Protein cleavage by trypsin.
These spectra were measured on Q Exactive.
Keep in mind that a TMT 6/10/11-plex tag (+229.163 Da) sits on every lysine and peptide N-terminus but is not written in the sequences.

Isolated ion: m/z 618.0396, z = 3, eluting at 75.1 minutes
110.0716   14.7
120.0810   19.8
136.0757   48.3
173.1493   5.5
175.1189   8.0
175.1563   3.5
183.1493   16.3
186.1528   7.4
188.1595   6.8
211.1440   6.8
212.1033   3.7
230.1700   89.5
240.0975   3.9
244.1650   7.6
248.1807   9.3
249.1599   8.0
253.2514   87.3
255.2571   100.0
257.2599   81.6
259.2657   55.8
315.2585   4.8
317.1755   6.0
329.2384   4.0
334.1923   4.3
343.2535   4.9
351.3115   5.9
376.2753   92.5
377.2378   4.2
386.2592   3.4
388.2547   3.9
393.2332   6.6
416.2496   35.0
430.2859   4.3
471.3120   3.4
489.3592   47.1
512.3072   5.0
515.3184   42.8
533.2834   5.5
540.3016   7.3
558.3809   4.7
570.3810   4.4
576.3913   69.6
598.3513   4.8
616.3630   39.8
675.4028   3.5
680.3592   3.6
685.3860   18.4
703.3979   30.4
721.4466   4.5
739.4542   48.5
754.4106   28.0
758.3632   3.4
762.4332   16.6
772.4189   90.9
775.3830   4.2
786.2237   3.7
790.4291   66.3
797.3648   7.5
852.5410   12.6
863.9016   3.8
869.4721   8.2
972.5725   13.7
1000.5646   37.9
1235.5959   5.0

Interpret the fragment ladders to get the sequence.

A precursor at m/z 618.0396 with charge 3+ means a neutral mass of 1851.097 Da.

y-ion ladder, read starting at the C-terminus, from H2O plus a proton (19.018):
y1 376.2753: +357.2575 = K(+229.16)
y2 489.3592: +113.0839 = L/I
y3 576.3913: +87.0321 = S
y4 739.4542: +163.0629 = Y
y5 852.5410: +113.0868 = L/I
Taking the last y ion from MH+ leaves 999.56 = a stretch that the mass alone does not identify

From a start of one proton (1.007), the b ions read from the N-terminal end:
b1 416.2496: +415.2423 = W with the terminal +229.16
b2 515.3184: +99.0688 = V
b3 616.3630: +101.0446 = T
b4 703.3979: +87.0349 = S
b5 790.4291: +87.0312 = S
b7 1000.5646: +210.1355 = possibly L/I + P

Sequence with mass gaps: WVTSS[210.1355 Da]LYSLK. L stands for leucine or isoleucine, which have the same mass.

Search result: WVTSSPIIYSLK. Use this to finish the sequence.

PI weighs 210.137, for the gap of 210.1355.
The whole peptide comes to 1851.091 Da, against 1851.097 measured.

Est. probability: 99%
Ion assignments: {"y1": 376.2753, "b5-H2O": 772.4189, "intact tag": 230.1700, "y3": 576.3913, "b5": 790.4291, "y4": 739.4542, "imm(Y)": 136.0757, "y2": 489.3592, "b2": 515.3184, "b3": 616.3630, "b7": 1000.5646, "b1": 416.2496, "b4": 703.3979, "b4-H2O": 685.3860, "a5": 762.4332, "int(PI-CO)": 183.1493, "a7": 972.5725, "y5": 852.5410, "b6-H2O": 869.4721, "int(PI)": 211.1440, "b3-H2O": 598.3513, "y3-H2O": 558.3809, "y4-H2O": 721.4466, "a1": 388.2547, "a4": 675.4028}